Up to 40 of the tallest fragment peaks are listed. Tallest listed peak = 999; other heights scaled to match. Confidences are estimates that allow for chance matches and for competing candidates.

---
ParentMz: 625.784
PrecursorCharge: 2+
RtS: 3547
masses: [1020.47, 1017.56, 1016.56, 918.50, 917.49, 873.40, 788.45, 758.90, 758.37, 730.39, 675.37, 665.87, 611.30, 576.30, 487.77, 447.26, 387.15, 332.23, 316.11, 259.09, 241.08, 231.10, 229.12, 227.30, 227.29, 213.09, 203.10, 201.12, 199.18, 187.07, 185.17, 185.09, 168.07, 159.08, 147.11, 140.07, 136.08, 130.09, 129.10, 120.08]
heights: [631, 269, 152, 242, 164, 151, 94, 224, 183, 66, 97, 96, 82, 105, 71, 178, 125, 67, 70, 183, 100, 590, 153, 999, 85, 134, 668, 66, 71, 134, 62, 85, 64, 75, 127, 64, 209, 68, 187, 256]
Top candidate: TEFDFSDYVK
Estimated probability: 0.99
Modifications: none
Calculated monoisotopic mass: 1249.5503 Da
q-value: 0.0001
Taxon: Homo sapiens
Neutral mass: 1249.553 Da
Order taken from the database: T1-E2, S6-V9
Annotated peaks:
ion	m/z
y1	147.11
y5	611.30
y6	758.37
y7	873.40
y8	1020.47
b2	231.10
y1-H2O	129.10
y1-NH3	130.09
b2-H2O	213.09
a2	203.10
Imm-F	120.08
Imm-Y	136.08

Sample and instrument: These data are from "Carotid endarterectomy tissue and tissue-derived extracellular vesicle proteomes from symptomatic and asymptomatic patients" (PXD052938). organism=Homo sapiens. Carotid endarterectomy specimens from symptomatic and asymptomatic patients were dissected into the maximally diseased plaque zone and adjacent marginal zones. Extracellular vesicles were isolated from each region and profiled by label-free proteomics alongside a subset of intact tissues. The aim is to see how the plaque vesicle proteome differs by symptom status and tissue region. Proteolysis: trypsin. Instrument: Orbitrap Exploris 480 (fragmentation by HCD).